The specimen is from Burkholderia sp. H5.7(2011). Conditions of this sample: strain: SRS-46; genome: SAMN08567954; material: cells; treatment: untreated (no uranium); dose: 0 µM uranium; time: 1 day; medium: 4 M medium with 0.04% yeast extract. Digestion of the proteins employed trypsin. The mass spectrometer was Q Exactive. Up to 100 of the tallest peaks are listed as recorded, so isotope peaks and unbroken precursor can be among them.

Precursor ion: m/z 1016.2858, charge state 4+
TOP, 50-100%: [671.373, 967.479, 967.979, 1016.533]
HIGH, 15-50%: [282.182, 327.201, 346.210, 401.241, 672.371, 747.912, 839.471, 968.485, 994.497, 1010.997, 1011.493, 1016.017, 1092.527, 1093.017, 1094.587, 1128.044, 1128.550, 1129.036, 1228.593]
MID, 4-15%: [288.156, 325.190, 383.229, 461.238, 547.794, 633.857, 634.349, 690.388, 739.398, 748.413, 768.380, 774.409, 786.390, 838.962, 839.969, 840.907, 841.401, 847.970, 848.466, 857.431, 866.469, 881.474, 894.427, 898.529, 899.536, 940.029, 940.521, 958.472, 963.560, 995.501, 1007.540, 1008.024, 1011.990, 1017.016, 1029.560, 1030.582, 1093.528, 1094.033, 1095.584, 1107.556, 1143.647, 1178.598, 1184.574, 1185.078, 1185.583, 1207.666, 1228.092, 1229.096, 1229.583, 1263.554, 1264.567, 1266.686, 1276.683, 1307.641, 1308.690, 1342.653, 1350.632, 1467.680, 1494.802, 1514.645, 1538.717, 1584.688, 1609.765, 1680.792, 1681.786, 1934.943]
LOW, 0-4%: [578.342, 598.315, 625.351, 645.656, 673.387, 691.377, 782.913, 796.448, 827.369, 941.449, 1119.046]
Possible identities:
- ISVTPTKPLSNQLDLSLAYSPGVAAAC[Carbamidomethyl]EAIHADPLDAQK [99%]
PTMs: carbamidomethylation on C27 | Chemical formula: C178H289N47O59S | Monoisotopic mass: 4061.0779 Da | Precursor mass error: +8.9 ppm | Intensity explained: 70% | Backbone bonds with an ion: 22 of 38 | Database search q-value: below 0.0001 | Precursor neutral mass: 4061.114 Da | Order not shown by the fragments: I1-T4, P5-Q12, P21-V23, A29-I30, P34-L35, A37-K39
Annotation: 282.182 (b(3)-H2O), 288.156 (internal SVT), 325.190 (internal PGVA), 327.201 (internal PTK), 346.210 (y(3)), 383.229 (b(4)-H2O), 401.241 (b(4)), 461.238 (y(4)), 625.351 (b(12)-NH3++), 633.857 (b(12)++), 671.373 (y(6)), 672.371 (y(6) M+1), 690.388 (b(13)++), 739.398 (b(14)-NH3++), 747.912 (b(14)++), 748.413 (b(14)++ M+1), 768.380 (y(7)-H2O), 786.390 (y(7)), 838.962 (b(16)-H2O++), 839.471 (b(16)-NH3++), 839.969 (b(16)-NH3++ M+1), 840.907 (y(16)++), 841.401 (y(16)++ M+1), 847.970 (b(16)++), 848.466 (b(16)++ M+1), 857.431 (y(8)), 940.029 (b(18)++), 958.472 (y(19)-H2O++), 967.479 (y(19)++), 967.979 (y(19)++ M+1), 968.485 (y(19)++ M+2), 994.497 (y(9)), 995.501 (y(9) M+1), 1010.997 (y(20)++), 1011.493 (y(20)++ M+1), 1011.990 (y(20)++ M+2), 1092.527 (y(21)++), 1119.046 (y(22)-H2O++), 1128.044 (y(22)++), 1128.550 (y(22)++ M+1), 1178.598 (y(11)), 1184.574 (y(23)++), 1185.078 (y(23)++ M+1), 1185.583 (y(23)++ M+2), 1228.092 (y(24)++), 1228.593 (y(24)++ M+1), 1229.096 (y(24)++ M+2), 1266.686 (b(12)), 1307.641 (y(12)), 1467.680 (y(13)), 1494.802 (b(14)), 1538.717 (y(14)), 1609.765 (y(15)), 1680.792 (y(16)), 1681.786 (y(16) M+1)